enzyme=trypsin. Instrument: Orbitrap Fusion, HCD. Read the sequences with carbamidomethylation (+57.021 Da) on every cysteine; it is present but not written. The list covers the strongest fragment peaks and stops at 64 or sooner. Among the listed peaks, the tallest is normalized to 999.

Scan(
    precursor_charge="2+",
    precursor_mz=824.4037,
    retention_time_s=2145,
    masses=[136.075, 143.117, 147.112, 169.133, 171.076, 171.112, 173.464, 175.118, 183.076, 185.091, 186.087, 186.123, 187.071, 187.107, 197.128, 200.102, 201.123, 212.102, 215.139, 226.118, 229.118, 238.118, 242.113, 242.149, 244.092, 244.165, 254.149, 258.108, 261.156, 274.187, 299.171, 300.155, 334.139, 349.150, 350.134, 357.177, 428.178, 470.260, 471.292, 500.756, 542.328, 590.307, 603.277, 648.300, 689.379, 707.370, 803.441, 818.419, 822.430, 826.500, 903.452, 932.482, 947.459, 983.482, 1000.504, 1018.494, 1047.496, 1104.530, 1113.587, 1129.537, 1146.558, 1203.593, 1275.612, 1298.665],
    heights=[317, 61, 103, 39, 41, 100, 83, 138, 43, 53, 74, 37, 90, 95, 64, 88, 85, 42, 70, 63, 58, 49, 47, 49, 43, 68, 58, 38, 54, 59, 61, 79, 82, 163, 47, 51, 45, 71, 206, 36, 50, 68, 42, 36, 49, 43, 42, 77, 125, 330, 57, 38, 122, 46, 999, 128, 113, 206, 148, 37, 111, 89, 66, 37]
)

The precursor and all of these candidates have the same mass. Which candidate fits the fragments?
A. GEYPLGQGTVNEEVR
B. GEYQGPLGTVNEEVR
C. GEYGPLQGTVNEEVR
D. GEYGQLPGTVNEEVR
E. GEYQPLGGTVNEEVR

Final answer: D, GEYGQLPGTVNEEVR.

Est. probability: 99%
Fragment matches: 175.118 y1 | 274.187 y2 | 903.452 y8 | 1000.504 y9 | 500.756 y9++ | 1113.587 y10 | 1298.665 y12 | 187.071 b2 | 350.134 b3 | 648.300 b6 | 983.482 y9-NH3 | 299.171 int(GQL) | 349.150 int(YGQ) | 136.075 Y immonium
Further peaks fit a co-eluting peptide: GESTAVGDEGGFAPNLK, charge 2, m/z 824.89; its peaks: 147.112 y1 | 471.292 y4 | 542.328 y5 | 803.441 y8 | 932.482 y9 | 1104.530 y11 | 1203.593 y12